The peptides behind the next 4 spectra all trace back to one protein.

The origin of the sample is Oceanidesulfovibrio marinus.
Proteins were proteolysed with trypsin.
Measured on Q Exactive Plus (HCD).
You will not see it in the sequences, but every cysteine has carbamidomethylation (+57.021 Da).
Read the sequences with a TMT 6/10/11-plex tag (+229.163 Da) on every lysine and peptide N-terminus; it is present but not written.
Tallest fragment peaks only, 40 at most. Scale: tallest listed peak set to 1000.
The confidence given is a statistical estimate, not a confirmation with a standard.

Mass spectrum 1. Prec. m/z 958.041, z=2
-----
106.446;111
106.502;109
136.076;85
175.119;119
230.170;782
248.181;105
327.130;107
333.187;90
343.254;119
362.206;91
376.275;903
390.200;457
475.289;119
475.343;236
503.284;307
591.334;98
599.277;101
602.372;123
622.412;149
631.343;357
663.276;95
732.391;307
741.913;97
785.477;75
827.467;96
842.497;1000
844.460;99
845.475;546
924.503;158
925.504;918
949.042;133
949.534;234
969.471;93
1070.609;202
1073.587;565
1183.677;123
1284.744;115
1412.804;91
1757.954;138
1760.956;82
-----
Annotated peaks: 376.275 -> y1+, 475.343 -> y2+, 622.412 -> y3+, 785.477 -> y4+, 842.497 -> y5+, 1070.609 -> y7+, 1284.744 -> y9+, 1412.804 -> y10+, 390.200 -> b1+, 503.284 -> b2+, 631.343 -> b3+, 732.391 -> b4+, 845.475 -> b5+, 1073.587 -> b7+, 827.467 -> b5-H2O+, 362.206 -> a1+, 475.289 -> a2+, 949.042 -> prec-H2O++, 949.534 -> prec-NH3++, 136.076 -> immonium Y, 230.170 -> whole tag
Putative IDs:
1. CIQTLIDGYFVK (99%)

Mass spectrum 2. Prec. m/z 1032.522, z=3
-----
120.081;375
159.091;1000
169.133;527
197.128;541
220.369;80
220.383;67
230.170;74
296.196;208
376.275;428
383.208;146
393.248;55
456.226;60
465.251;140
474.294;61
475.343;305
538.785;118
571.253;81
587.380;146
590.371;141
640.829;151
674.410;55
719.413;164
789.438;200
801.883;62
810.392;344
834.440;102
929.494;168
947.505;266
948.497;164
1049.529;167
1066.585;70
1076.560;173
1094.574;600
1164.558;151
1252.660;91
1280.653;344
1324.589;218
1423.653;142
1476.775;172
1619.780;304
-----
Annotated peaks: 376.275 -> y1+, 475.343 -> y2+, 590.371 -> y3+, 719.413 -> y4+, 834.440 -> y5+, 1049.529 -> y7+, 1164.558 -> y8+, 1324.589 -> y9+, 1423.653 -> y10+, 1619.780 -> y12+, 810.392 -> y12++, 474.294 -> b2+, 587.380 -> b3+, 674.410 -> b4+, 789.438 -> b5+, 947.505 -> b7+, 1094.574 -> b8+, 1280.653 -> b9+, 1476.775 -> b11+, 801.883 -> y12-NH3++, 929.494 -> b7-H2O+, 1076.560 -> b8-H2O+, 1066.585 -> a8+, 1252.660 -> a9+, 169.133 -> internal-PV-CO, 197.128 -> internal-PV, 296.196 -> internal-VPV, 383.208 -> internal-WPV, 393.248 -> internal-PVPV, 456.226 -> internal-PVVC, 571.253 -> internal-PVVCD, 120.081 -> immonium F, 159.091 -> immonium W, 230.170 -> whole tag
Putative IDs:
1. MLLSDGTFWPVPVVCDTNDEDVK (99%)

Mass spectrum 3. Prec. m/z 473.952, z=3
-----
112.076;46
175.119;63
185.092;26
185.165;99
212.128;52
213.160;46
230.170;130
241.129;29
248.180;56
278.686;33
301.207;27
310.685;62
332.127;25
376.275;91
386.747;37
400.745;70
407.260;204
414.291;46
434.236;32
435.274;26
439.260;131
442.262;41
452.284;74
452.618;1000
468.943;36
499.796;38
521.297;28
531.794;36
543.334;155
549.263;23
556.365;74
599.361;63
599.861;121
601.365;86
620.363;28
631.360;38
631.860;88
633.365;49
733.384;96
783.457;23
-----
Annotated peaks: 376.275 -> y1+, 620.363 -> y3+, 310.685 -> y3++, 439.260 -> y5++, 301.207 -> b1+, 414.291 -> b2+, 543.334 -> b3+, 400.745 -> b5++, 556.365 -> y3-CH4SO+, 278.686 -> y3-CH4SO++, 407.260 -> y5-CH4SO++, 783.457 -> b5-NH3+, 452.618 -> prec-CH4SO+++, 230.170 -> whole tag
Putative IDs:
1. ALETRPM[Oxidation]K (99%)

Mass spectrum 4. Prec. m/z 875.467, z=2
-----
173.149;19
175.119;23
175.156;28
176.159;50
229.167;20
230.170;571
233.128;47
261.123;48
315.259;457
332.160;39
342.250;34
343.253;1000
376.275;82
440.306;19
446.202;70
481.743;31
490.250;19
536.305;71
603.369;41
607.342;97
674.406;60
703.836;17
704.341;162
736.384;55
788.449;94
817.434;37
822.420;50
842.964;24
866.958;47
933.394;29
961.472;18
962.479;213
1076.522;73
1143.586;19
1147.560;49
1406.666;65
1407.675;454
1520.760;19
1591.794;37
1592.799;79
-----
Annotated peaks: 376.275 -> y1+, 536.305 -> y2+, 607.342 -> y3+, 736.384 -> y4+, 962.479 -> y6+, 481.743 -> y6++, 1076.522 -> y7+, 1147.560 -> y8+, 1407.675 -> y10+, 704.341 -> y10++, 343.253 -> b1+, 440.306 -> b2+, 603.369 -> b3+, 674.406 -> b4+, 788.449 -> b5+, 1143.586 -> b8+, 315.259 -> a1+, 866.958 -> prec-NH3++, 233.128 -> internal-PY-CO, 261.123 -> internal-PY, 332.160 -> internal-PYA, 446.202 -> internal-PYAN, 230.170 -> whole tag
Putative IDs:
1. IPYANPEEACK (99%)

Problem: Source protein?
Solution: sulfate adenylyltransferase (sat, A0A6P1ZKR7).

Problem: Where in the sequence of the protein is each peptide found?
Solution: MLLSDGTFWPVPVVCDTNDEDVK (73-95), CIQTLIDGYFVK (253-264), IPYANPEEACK (324-334), ALETRPMK (339-346).

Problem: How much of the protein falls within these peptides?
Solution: 54 of its 428 residues (13%).